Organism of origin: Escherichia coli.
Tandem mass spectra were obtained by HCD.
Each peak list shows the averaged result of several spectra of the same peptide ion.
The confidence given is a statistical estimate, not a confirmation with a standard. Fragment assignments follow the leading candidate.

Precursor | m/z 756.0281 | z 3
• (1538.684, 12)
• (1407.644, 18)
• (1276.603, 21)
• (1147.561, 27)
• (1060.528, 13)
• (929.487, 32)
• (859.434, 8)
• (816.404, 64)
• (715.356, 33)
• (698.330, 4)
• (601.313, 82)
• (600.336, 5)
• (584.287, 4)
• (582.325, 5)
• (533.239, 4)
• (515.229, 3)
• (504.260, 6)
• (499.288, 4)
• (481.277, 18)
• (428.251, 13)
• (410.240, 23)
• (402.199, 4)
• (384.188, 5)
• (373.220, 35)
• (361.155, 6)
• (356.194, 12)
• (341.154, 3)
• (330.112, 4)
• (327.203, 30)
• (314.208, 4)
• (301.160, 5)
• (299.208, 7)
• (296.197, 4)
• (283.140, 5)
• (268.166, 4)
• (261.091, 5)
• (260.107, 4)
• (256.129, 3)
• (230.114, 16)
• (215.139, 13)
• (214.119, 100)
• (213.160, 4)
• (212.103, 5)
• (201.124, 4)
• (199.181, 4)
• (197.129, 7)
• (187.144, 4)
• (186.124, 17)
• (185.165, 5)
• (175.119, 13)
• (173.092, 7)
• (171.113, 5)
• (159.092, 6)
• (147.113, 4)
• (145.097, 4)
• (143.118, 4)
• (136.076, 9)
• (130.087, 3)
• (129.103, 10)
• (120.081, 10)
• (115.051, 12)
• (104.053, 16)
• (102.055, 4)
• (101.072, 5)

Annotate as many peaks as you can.
175.119 → y1 +R
373.220 → y3 +PT
504.260 → y4 +M
601.313 → y5 +P
301.160 → y5^2+
715.356 → y6 +N
816.404 → y7 +T
929.487 → y8 +I
1060.528 → y9 +M
1147.561 → y10 +S
1276.603 → y11 +E
1407.644 → y12 +M
1538.684 → y13 +M
115.051 → b1 +(carb)-A
214.119 → b2 +V
327.203 → b3 +I
428.251 → b4 +T
499.288 → b5 +A
600.336 → b6 +T
859.434 → b8 +QM
356.194 → y3-17
584.287 → y5-17
698.330 → y6-17
410.240 → b4-18
481.277 → b5-18
582.325 → b6-18
186.124 → a2
299.208 → a3
145.097 → internal-TA-28
173.092 → internal-TA
185.165 → internal-VI-28
187.144 → internal-IT-28
197.129 → internal-IT-18
212.103 → internal-NP
213.160 → internal-VI
215.139 → internal-IT
230.114 → internal-TQ
260.107 → internal-QM
261.091 → internal-ME
296.197 → internal-VIT-18
314.208 → internal-VIT
361.155 → internal-TQM
402.199 → internal-TATQ
101.072 → immonium Q
102.055 → immonium E
104.053 → immonium M

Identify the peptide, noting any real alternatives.
(carb)-AVITATQMMESMITNPMPTR
Conf.: 0.99
Close rivals: none in contention